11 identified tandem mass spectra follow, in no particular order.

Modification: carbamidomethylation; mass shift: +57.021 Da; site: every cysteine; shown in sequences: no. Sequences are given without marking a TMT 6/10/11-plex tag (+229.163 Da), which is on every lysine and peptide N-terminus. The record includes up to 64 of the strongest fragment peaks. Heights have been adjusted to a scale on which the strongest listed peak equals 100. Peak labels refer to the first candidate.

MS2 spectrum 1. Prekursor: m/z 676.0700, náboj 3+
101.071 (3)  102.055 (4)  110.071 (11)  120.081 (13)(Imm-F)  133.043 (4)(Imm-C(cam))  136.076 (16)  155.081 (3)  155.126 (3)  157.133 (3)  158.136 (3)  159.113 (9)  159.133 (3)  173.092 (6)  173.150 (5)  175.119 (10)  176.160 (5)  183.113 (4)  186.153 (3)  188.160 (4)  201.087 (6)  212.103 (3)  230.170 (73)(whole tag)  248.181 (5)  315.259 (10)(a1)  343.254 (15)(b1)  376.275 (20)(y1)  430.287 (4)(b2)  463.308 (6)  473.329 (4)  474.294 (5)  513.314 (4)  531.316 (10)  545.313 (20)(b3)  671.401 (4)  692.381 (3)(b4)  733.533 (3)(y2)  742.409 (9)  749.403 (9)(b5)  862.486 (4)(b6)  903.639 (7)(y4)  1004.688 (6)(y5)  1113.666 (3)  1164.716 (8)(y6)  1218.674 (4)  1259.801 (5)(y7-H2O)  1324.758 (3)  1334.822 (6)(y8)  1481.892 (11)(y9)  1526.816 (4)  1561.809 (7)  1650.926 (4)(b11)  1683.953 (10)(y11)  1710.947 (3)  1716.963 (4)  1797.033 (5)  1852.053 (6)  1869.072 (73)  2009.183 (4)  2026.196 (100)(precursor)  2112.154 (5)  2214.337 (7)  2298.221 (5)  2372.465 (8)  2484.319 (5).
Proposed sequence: LSDFGLCTGLKK
How sure: almost certain
PTMs: only the fixed ones; Mass error: -1.0 ppm; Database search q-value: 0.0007

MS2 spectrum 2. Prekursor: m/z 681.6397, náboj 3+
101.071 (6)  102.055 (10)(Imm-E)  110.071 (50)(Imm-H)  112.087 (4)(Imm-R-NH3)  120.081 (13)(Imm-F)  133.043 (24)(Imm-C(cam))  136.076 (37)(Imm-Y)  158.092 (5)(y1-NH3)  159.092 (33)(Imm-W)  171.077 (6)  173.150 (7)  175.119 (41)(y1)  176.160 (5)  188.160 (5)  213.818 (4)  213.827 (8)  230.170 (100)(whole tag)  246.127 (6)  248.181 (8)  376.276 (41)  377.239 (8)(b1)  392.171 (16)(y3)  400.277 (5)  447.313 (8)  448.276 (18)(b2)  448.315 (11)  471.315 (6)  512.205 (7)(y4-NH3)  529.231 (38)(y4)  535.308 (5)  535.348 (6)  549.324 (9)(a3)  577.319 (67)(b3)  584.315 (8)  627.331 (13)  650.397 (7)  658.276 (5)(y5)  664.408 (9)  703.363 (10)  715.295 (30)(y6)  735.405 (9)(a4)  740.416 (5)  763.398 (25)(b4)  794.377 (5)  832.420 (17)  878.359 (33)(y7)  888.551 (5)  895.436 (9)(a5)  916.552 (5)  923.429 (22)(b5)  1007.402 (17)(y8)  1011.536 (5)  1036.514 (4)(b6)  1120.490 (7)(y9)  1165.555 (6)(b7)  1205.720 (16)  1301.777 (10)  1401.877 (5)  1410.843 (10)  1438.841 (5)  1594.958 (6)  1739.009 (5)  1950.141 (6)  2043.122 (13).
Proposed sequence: FAEWCLEYGEHGCR
How sure: almost certain
PTMs: only the fixed ones; Mass error: -0.2 ppm; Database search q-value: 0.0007

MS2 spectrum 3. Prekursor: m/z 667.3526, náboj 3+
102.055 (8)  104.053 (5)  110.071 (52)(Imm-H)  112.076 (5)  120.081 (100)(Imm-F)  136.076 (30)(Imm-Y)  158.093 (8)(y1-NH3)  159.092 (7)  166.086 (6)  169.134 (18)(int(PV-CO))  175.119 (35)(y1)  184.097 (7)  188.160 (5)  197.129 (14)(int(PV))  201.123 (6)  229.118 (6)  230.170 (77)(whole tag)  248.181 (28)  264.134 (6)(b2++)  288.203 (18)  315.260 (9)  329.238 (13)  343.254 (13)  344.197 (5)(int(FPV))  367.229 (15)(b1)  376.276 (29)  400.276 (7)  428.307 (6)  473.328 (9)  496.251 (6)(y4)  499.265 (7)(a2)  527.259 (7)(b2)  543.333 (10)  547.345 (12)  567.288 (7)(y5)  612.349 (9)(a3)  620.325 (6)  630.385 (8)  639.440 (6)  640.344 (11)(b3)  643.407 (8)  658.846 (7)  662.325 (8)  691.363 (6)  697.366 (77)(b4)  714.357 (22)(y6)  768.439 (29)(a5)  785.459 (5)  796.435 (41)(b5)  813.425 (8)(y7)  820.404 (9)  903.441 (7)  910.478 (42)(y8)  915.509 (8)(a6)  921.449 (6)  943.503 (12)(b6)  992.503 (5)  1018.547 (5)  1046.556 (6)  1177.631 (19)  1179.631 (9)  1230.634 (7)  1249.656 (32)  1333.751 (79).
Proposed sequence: HCLGVFFPVFAYASR
How sure: almost certain
PTMs: only the fixed ones; Mass error: +0.9 ppm; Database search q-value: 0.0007

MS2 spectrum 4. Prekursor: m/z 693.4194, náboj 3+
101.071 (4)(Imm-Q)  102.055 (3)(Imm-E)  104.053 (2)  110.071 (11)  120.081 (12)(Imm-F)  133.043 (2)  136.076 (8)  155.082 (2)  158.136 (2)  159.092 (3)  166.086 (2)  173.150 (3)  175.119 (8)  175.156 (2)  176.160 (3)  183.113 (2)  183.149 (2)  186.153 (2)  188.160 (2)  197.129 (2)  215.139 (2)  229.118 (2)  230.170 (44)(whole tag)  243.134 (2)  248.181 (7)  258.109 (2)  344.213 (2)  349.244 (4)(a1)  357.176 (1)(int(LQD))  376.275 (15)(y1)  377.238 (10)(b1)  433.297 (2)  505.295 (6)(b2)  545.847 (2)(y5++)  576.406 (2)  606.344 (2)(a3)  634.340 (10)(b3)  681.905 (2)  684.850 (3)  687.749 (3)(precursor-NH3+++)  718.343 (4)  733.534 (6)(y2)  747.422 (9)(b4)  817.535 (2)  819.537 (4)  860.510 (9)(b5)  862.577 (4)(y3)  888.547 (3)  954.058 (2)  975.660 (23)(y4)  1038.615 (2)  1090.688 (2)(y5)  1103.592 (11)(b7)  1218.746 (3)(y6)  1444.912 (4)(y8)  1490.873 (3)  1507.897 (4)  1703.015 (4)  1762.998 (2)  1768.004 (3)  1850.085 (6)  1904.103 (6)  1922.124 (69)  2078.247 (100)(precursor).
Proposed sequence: FQELLQDLEKK
How sure: almost certain
PTMs: only the fixed ones; Mass error: -1.3 ppm; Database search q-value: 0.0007

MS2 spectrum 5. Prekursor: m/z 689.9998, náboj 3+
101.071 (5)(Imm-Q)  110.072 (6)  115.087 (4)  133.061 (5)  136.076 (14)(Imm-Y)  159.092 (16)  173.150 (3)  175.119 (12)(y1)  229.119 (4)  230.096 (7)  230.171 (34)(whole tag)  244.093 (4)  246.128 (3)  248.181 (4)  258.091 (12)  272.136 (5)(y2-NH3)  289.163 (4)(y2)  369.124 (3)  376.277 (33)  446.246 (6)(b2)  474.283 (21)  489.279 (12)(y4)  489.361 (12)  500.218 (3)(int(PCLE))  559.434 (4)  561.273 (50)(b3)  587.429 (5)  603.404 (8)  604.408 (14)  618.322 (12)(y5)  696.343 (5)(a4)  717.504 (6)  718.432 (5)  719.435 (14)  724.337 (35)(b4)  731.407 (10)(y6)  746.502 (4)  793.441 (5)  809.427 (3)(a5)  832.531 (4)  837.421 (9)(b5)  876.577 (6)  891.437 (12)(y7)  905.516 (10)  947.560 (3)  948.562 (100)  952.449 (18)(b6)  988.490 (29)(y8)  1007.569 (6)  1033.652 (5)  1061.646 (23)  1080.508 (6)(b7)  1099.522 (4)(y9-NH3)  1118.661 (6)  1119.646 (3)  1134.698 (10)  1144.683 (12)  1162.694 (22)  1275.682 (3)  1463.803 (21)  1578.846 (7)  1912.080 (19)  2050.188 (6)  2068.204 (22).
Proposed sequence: TDDYLDQPCLETVNR
How sure: almost certain
PTMs: only the fixed ones; Mass error: -0.3 ppm; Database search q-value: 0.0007

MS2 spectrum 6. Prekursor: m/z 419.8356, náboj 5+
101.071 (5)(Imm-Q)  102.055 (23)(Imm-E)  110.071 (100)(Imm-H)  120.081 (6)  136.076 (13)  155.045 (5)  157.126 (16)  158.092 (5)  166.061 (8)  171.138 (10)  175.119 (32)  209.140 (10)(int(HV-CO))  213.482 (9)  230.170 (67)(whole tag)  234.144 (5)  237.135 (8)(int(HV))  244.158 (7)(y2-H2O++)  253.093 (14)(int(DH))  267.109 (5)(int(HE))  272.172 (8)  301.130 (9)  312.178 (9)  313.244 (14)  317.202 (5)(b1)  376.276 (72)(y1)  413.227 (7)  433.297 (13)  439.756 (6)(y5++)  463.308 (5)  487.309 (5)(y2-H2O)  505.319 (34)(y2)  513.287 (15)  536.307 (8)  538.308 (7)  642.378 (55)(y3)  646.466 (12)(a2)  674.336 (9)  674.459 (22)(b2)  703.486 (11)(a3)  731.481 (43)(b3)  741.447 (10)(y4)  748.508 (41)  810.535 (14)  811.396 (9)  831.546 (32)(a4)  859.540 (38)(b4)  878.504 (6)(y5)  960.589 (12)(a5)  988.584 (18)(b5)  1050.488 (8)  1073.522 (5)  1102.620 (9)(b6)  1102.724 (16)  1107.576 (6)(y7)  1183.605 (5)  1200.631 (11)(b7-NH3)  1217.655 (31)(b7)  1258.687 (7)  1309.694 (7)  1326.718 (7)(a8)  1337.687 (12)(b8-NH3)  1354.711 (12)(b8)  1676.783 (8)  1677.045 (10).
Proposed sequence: SKGQENDHVHEK
How sure: almost certain
PTMs: only the fixed ones; Mass error: -0.5 ppm; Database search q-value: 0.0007

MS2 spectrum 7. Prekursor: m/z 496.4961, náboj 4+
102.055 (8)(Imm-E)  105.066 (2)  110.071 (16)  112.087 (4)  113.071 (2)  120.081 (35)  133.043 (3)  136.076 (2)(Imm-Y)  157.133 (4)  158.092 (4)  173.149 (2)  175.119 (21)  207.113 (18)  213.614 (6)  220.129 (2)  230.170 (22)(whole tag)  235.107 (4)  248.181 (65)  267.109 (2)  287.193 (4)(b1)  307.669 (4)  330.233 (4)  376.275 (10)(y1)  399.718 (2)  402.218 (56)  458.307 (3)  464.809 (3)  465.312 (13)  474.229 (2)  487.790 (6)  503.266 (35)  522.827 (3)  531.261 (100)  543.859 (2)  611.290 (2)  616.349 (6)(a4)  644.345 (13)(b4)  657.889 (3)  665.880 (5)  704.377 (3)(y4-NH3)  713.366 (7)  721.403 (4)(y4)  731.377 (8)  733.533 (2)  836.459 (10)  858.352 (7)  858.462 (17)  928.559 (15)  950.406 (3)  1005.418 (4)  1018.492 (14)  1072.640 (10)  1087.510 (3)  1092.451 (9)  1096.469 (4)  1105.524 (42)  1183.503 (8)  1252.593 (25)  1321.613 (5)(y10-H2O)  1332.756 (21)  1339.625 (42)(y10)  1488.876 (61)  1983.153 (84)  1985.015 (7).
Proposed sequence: GVEEPGGDEYTDEK
How sure: highly likely
PTMs: only the fixed ones; Mass error: +1.5 ppm; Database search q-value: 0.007

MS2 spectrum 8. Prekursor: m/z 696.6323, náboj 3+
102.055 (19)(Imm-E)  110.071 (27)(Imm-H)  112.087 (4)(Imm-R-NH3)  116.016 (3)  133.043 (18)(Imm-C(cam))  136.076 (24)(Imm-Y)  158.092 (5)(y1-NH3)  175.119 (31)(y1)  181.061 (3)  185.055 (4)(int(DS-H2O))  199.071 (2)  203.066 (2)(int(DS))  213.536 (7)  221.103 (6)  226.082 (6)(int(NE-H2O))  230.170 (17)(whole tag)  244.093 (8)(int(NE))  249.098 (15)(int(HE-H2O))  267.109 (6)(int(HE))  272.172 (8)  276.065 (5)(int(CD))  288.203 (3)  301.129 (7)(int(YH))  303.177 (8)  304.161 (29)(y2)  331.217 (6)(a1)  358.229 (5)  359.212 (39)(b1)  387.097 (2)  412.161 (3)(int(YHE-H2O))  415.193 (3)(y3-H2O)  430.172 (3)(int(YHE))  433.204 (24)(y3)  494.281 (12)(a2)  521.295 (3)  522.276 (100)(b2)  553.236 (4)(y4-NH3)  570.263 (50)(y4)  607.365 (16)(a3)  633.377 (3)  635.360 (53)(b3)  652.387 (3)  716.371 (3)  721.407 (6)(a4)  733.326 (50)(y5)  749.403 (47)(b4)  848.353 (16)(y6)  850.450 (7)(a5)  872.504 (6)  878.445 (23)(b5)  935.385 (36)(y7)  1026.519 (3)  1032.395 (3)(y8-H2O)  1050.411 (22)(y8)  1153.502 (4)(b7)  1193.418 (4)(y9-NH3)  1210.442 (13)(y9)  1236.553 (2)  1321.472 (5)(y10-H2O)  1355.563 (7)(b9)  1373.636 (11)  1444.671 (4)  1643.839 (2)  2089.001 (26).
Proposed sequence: EYINECDSDYHEER
How sure: almost certain
PTMs: only the fixed ones; Mass error: +0.5 ppm; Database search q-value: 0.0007

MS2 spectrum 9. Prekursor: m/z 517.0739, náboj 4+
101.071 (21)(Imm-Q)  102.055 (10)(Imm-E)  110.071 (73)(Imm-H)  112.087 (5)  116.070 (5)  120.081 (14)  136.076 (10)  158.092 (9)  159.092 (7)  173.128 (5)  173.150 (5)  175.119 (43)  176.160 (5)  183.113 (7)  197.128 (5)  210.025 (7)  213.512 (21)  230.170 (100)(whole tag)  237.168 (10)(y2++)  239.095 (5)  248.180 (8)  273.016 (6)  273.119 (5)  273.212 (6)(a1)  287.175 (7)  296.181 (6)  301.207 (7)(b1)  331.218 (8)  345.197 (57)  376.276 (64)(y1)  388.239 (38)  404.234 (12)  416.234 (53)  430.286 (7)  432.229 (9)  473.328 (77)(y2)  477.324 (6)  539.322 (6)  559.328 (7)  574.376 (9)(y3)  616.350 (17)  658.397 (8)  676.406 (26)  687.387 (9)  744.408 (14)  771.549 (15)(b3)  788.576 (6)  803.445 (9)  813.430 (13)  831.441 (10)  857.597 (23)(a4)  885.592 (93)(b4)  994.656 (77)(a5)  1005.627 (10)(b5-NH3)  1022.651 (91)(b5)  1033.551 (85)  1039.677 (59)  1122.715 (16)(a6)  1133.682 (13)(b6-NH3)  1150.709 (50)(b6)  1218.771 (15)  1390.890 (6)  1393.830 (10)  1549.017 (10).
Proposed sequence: ALKNHQLEVTPK
How sure: almost certain
PTMs: only the fixed ones; Mass error: +0.0 ppm; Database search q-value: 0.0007

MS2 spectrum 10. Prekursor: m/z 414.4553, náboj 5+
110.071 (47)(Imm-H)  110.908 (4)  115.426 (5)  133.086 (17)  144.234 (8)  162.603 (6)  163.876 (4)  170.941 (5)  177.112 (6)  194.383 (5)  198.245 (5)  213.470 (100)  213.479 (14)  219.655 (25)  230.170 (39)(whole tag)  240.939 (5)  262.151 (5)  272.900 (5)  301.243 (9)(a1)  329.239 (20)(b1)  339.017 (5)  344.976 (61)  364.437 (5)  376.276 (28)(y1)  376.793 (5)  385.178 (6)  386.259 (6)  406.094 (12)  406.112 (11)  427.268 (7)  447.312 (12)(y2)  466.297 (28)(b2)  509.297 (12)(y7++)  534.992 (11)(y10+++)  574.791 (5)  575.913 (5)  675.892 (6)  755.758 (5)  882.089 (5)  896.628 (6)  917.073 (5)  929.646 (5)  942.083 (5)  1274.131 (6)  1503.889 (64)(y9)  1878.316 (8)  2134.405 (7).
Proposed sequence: VHVKEGERLDAK
How sure: almost certain
PTMs: only the fixed ones; Mass error: -0.4 ppm; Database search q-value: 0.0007

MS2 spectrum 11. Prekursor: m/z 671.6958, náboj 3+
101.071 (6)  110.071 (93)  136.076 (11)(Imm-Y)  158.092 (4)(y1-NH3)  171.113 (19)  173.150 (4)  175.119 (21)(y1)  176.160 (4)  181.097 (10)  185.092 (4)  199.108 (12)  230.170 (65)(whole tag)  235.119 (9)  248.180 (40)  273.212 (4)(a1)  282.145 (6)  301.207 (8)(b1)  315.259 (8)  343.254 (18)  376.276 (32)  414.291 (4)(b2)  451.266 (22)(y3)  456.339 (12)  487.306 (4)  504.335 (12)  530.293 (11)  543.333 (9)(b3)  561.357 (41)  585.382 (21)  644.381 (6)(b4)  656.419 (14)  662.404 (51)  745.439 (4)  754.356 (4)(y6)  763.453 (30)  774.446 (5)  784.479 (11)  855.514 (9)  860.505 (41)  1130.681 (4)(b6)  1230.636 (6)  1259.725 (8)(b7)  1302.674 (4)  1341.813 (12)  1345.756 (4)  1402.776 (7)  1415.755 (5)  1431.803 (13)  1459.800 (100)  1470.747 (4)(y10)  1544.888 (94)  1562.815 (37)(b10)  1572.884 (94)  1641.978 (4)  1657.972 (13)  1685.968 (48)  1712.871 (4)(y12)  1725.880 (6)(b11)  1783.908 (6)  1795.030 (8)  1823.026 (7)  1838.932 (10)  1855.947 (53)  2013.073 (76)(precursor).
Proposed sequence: AIETKEEMGDYIR
How sure: highly likely
PTMs: only the fixed ones; Mass error: +0.1 ppm; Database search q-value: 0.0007

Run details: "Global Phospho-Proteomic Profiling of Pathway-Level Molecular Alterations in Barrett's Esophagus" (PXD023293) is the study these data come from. The sample under study is from Homo sapiens. Protease: trypsin. Run on Q Exactive HF-X. Where isotope peaks gave a fragment's charge, it was converted to its singly charged m/z.